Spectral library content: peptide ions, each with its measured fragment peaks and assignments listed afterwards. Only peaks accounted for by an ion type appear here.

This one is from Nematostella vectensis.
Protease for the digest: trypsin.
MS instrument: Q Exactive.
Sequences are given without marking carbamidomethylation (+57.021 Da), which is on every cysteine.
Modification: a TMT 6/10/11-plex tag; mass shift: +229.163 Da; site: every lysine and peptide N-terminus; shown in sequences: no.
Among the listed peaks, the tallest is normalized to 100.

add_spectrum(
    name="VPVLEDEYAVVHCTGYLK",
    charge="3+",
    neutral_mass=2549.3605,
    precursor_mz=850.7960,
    mass_to_charge=[102.055,110.071,136.075,169.133,197.128,209.139,230.169,235.107,237.134,245.076,298.096,301.242,310.211,329.237,358.159,374.118,376.274,439.254,489.358,525.358,638.442,652.420,683.321,709.442,767.484,792.476,810.489,882.510,970.519,1011.552,1089.565,1107.577,1146.624,1174.615,1206.645,1245.653,1305.717,1344.719,1376.752,1443.787,2222.128],
    height=[15.5,99.8,92.6,12.9,13.9,5.9,100.0,4.9,18.8,20.8,20.2,56.5,5.2,79.3,9.4,5.8,51.5,5.6,33.7,22.9,29.4,10.6,7.6,36.6,25.4,4.8,49.4,33.7,65.8,74.4,3.7,69.7,3.8,28.6,20.5,37.5,9.8,19.4,6.6,12.8,5.2],
    assignment=["immonium E","immonium H","immonium Y","internal PV-CO","internal PV","internal VH-CO","cleaved tag","internal YA","internal VH","internal ED","internal HC","a1","internal PVL","b1","internal LED","internal EDE","y1","internal PVLE","y2","b3","b4","y3","internal PVLEDE","y4","b5","y5-H2O","y5","b6","y6","b7","y7-H2O","y7","a8","b8","y8","b9","y9","b10","y10","b11","y17"]
)
P(correct): 99%

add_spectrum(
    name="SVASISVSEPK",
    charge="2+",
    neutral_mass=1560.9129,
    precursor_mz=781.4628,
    mass_to_charge=[230.169,289.206,317.201,376.274,388.274,416.269,473.327,487.306,556.328,574.338,602.369,659.427,669.410,687.421,689.400,756.443,774.453,788.470,855.509,873.522,875.499,960.552,1071.584,1075.618,1089.596],
    height=[87.6,6.4,28.9,17.3,9.8,23.2,100.0,21.0,5.5,27.5,5.7,4.8,6.4,13.3,17.4,4.7,13.2,4.8,7.7,4.9,15.8,6.4,4.6,4.4,8.0],
    assignment=["cleaved tag","a1","b1","y1","a2","b2","y2","b3","b4-H2O","b4","y3","a5","b5-H2O","b5","y4","b6-H2O","b6","y5","b7-H2O","b7","y6","b8","b9-H2O","y8","b9"]
)
P(correct): 99%

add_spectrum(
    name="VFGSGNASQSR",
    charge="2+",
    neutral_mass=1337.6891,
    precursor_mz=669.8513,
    mass_to_charge=[101.071,112.087,158.092,175.118,198.087,216.096,230.169,245.123,262.150,301.243,303.129,329.237,373.181,390.207,448.310,460.211,476.306,477.239,533.328,548.277,620.357,645.292,677.379,719.340,763.427,791.422,806.368,834.463,846.363,862.458,863.393,931.478,949.491,992.447,993.429,1010.461,1077.542],
    height=[8.9,8.5,10.4,31.0,2.9,5.6,100.0,9.3,5.3,37.4,2.7,45.4,3.0,2.6,3.7,3.3,11.2,3.3,8.8,4.6,7.7,2.4,8.3,5.3,3.6,22.7,4.8,3.3,2.7,12.7,22.2,8.4,9.0,3.3,4.2,60.2,4.8],
    assignment=["immonium Q","immonium R-NH3","y1-NH3","y1","internal SQ-H2O","internal SQ","cleaved tag","y2-NH3","y2","a1","internal SQS","b1","y3-NH3","y3","a2","y4-NH3","b2","y4","b3","y5","b4","y6-NH3","b5","y7","a6","b6","y8","a7","y9-NH3","b7","y9","b8-H2O","b8","y10-H2O","y10-NH3","y10","b9"]
)
P(correct): 99%

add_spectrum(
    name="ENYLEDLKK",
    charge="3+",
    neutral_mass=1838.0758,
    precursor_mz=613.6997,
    mass_to_charge=[102.055,136.075,230.169,331.217,359.212,376.274,473.254,545.846,602.387,608.322,636.315,740.941,749.397,846.615,878.439,961.639,993.470,1366.832,1463.818],
    height=[11.0,45.3,100.0,9.8,12.9,45.7,8.8,4.8,5.2,5.5,10.0,10.7,6.9,75.4,6.2,12.4,32.5,7.3,7.7],
    assignment=["immonium E","immonium Y","cleaved tag","a1","b1","y1","b2","y5^2","y6^2","a3","b3","y8^2","b4","y3","b5","y4","b6","y7","b8"]
)
P(correct): 99%